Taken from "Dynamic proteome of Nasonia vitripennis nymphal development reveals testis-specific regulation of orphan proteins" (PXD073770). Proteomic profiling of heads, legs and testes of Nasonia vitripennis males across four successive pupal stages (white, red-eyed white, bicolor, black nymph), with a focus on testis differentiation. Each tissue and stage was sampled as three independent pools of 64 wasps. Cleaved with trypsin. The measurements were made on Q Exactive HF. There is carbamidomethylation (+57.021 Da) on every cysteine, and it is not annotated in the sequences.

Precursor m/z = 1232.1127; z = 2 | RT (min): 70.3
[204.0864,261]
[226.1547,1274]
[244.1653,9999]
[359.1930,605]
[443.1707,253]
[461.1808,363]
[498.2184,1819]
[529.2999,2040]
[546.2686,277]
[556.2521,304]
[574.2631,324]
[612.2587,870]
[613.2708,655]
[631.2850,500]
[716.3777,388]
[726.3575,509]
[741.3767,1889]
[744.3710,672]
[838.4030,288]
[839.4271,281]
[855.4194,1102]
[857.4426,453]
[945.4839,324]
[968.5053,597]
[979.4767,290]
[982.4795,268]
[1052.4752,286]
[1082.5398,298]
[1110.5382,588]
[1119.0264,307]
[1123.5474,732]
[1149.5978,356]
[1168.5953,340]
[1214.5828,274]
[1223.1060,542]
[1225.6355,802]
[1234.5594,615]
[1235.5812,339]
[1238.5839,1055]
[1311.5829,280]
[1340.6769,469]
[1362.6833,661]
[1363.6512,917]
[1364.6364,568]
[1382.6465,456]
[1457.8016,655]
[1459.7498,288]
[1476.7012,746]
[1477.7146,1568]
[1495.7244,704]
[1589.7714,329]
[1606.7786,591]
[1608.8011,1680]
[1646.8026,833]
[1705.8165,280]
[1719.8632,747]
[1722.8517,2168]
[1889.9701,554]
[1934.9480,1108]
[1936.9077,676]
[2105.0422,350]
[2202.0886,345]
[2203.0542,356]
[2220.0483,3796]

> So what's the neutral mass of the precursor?
The value is 2462.211 Da, the product of (m/z − 1.00728) and 2.

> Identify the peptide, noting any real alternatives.
#1 AGATCIGIIEHDGSIINPDGIDPK, 99%

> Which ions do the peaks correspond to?
244.1653: y2+, 2220.0483: b22+, 1722.8517: b17+, 529.2999: y5+, 741.3767: y7+, 498.2184: int PDGID, 1608.8011: b16+, 1477.7146: y14+, 226.1547: y2-H2O+, 1934.9480: b19+, 855.4194: y8+, 1238.5839: b12+, 1225.6355: y12+, 1719.8632: y16+, 1123.5474: b11+, 1495.7244: b15+, 744.3710: b8+, 613.2708: b7-H2O+, 359.1930: y3+, 968.5053: y9+, 1606.7786: y15+, 1110.5382: b22++, 1364.6364: b14-H2O+, 1889.9701: y18+, 1223.1060: precursor-H2O++, 726.3575: b8-H2O+, 631.2850: b7+, 1340.6769: y13+, 1382.6465: b14+, 857.4426: b9+, 716.3777: a8+, 461.1808: b5+, 2203.0542: b22-NH3+, 2105.0422: b21+, 2202.0886: b22-H2O+, 1589.7714: y15-NH3+, 574.2631: b6+, 945.4839: y18++, 556.2521: b6-H2O+, 838.4030: y8-NH3+, 1705.8165: b17-NH3+, 546.2686: a6+, 443.1707: b5-H2O+

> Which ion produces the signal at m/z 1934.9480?
The ion observed at m/z 1934.9480 is b19+. It represents the first 19 residues (AGATCIGIIEHDGSIINPD), charge 1+.

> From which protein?
glutamate dehydrogenase [NAD(P)(+)] (100123602, A0A7M7GH58), residues 313 to 336.

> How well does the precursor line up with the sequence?
The m/z calculates to 1232.1128, so the error is -0.1 ppm.